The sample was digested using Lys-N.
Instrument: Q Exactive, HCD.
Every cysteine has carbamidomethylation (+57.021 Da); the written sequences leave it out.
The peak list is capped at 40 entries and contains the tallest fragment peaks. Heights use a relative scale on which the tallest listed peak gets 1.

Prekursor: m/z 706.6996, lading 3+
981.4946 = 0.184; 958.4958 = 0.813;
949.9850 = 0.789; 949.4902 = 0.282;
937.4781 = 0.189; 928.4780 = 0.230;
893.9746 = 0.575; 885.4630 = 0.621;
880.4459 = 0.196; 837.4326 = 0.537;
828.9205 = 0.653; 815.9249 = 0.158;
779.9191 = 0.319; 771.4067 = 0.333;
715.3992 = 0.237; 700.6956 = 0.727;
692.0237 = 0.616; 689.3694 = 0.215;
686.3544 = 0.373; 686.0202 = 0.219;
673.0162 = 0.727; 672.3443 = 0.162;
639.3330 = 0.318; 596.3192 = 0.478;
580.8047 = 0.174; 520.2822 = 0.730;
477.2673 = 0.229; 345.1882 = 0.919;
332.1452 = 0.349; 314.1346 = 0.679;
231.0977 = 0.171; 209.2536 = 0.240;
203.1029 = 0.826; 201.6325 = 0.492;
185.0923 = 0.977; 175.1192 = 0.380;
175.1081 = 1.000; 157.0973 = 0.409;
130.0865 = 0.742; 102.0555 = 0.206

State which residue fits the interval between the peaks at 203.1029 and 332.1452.
The observed gap, 129.0423, agrees with the residue mass of glutamate (E), 129.0426.

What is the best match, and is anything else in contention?
TTELDELRTQLESAERAR, 0.99

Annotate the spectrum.
imm E 102.0555, a2 175.1081, y1 175.1192, b2-H2O 185.0923, y3++ 201.6325, b2 203.1029, internal TE 231.0977, b3-H2O 314.1346, b3 332.1452, y6++ 345.1882, y10++ 580.8047, y15+++ 596.3192, y16+++ 639.3330, y6-NH3 672.3443, y17+++ 673.0162, y6 689.3694, precursor-H2O+++ 700.6956, y12++ 715.3992, y13-NH3++ 771.4067, y13++ 779.9191, y14-NH3++ 828.9205, y14++ 837.4326, y15-NH3++ 885.4630, y15++ 893.9746, y16-H2O++ 949.4902, y16-NH3++ 949.9850